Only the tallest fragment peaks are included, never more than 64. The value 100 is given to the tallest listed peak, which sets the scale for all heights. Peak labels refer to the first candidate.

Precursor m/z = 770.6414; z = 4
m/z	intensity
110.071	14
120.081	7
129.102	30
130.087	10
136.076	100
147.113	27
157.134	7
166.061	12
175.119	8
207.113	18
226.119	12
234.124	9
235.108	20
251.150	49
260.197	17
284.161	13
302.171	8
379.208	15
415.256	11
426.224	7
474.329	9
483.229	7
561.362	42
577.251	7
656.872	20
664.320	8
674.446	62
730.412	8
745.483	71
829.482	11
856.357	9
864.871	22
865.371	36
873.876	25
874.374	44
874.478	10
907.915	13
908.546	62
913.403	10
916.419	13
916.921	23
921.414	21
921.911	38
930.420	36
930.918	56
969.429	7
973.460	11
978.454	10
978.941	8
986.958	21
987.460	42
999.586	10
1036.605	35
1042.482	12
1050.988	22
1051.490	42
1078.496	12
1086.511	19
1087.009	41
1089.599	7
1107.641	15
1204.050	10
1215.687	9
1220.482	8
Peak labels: 147.113 -> y1 +K, 260.197 -> y2 +I, 474.329 -> y4 +TL, 561.362 -> y5 +S, 674.446 -> y6 +I, 745.483 -> y7 +A, 908.546 -> y8 +Y, 1036.605 -> y10 +GA, 1107.641 -> y11 +A, 251.150 -> b2 +IH, 379.208 -> b3 +Q, 664.320 -> b6 +NNG, 873.876 -> b16++, 930.420 -> b17++ +L, 986.958 -> b18++ +L, 1050.988 -> b20++ +AG, 1086.511 -> b21++ +A, 129.102 -> y1-H2O, 130.087 -> y1-NH3, 864.871 -> b16-H2O++, 865.371 -> b16-NH3++, 921.414 -> b17-H2O++, 921.911 -> b17-NH3++, 1042.482 -> b20-NH3++, 207.113 -> internal AY-CO, 235.108 -> internal AY, 284.161 -> internal IST-H2O, 302.171 -> internal IST, 415.256 -> internal ISTL, 110.071 -> Imm-H, 136.076 -> Imm-Y, 874.374 -> b16++ isotope, 930.918 -> b17++ isotope, 987.460 -> b18++ isotope, 1051.490 -> b20++ isotope, 1087.009 -> b21++ isotope
ID: IHQNNGLDTENNHN(deam)GSLLAGAYAISTLIK
ID confidence: 0.55
Not ruled out: IHQNN(deam)GLDTENNHNGSLLAGAYAISTLIK (0.20); IHQNNGLDTENN(deam)HNGSLLAGAYAISTLIK (0.10); IHQNNGLDTEN(deam)NHNGSLLAGAYAISTLIK (0.10)
The peaks do not settle the modification site.
Neutral mass: 3078.536 Da

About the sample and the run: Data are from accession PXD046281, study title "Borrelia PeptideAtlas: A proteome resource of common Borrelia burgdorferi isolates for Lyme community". The sample derives from Borreliella burgdorferi. Experimental condition: run type: fraction series; strain: B31-5A4; extract: total proteome, high pH reversed-phase fractionation; fraction: fraction 9.